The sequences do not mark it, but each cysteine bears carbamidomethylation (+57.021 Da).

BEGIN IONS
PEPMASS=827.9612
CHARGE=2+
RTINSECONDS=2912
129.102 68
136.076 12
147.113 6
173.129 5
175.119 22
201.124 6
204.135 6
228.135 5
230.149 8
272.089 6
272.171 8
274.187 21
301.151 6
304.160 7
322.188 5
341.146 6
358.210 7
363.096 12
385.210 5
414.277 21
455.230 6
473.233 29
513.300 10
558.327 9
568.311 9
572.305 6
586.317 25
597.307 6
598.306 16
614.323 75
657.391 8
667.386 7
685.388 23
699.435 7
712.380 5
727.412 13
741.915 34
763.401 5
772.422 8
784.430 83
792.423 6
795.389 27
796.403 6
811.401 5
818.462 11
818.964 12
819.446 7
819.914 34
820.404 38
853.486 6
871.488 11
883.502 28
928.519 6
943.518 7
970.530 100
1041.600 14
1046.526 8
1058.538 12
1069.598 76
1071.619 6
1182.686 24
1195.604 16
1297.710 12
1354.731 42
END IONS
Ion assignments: 175.119: y_1, 230.149: int(TK), 274.187: y_2, 301.151: int(KGD), 341.146: int(PGGE), 358.210: b_4, 385.210: int(GDIV), 455.230: b_5-H2O, 473.233: b_5, 558.327: a_6, 568.311: b_6-H2O, 586.317: b_6, 597.307: y_6-NH3, 614.323: y_6, 657.391: a_7, 667.386: b_7-H2O, 685.388: b_7, 727.412: y_7, 741.915: y_15++, 772.422: b_8, 784.430: y_8, 818.964: parent-H2O++, 819.446: parent-NH3++, 853.486: b_9-H2O, 871.488: b_9, 883.502: y_9, 928.519: b_10, 970.530: y_10, 1041.600: b_11, 1069.598: y_11, 1182.686: y_12, 1297.710: y_13, 1354.731: y_14
First choice: ATKGDIVSVGLPGGEVR
Conf.: almost certain, 99%
Lower-ranked matches: none found
Chemical formula: C71H123N21O24
Calculated monoisotopic mass: 1653.9050 Da
Precursor error: +1.7 ppm
Cleavages seen: 12 of 16
Precursor neutral mass: 1653.908 Da
Order taken from the database: A1-T2, P12-E15

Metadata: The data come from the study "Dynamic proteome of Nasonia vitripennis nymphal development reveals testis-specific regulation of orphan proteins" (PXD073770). Sampled organism(s): Nasonia vitripennis. Protease: trypsin. Mass spectrometer: Q Exactive HF.